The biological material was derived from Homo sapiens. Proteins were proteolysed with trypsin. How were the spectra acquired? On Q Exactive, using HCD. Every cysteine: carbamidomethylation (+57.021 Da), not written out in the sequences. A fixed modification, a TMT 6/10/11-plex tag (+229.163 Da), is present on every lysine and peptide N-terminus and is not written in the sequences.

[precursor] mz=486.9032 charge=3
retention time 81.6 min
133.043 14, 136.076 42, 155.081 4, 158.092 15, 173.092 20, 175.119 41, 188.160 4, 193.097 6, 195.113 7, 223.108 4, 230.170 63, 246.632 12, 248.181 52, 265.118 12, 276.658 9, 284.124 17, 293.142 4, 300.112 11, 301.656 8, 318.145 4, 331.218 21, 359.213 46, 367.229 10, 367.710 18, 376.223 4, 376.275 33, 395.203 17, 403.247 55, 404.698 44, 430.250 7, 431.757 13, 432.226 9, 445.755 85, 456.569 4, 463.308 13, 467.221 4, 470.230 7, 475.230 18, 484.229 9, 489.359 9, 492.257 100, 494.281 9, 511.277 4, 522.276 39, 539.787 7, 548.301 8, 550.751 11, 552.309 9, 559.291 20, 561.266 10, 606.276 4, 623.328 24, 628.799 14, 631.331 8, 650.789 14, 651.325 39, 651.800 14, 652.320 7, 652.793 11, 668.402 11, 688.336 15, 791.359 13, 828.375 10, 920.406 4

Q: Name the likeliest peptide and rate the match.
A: EYECRPGYR
Match probability: 99%

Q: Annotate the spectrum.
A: {"492.257": "y4", "230.170": "cleaved tag", "359.213": "b1", "404.698": "y6^2", "136.076": "immonium Y", "175.119": "y1", "651.325": "b3", "522.276": "b2", "623.328": "a3", "331.218": "a1", "475.230": "y4-NH3", "395.203": "y3", "158.092": "y1-NH3", "133.043": "immonium C(cam)", "791.359": "y6-NH3", "246.632": "y4^2", "550.751": "y8^2", "561.266": "b7^2", "484.229": "b5^2", "494.281": "a2", "631.331": "y5-NH3", "155.081": "internal-PG", "920.406": "y7-NH3", "318.145": "internal-PGY"}

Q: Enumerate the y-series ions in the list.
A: y1, y3, y4, y6 and y8.

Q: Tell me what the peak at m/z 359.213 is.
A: Peak m/z 359.213 -> b1: the first residue (E), charge 1+.

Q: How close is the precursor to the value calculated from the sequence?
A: A theoretical m/z of 486.9048 puts the error at -3.2 ppm.

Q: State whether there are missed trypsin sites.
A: None.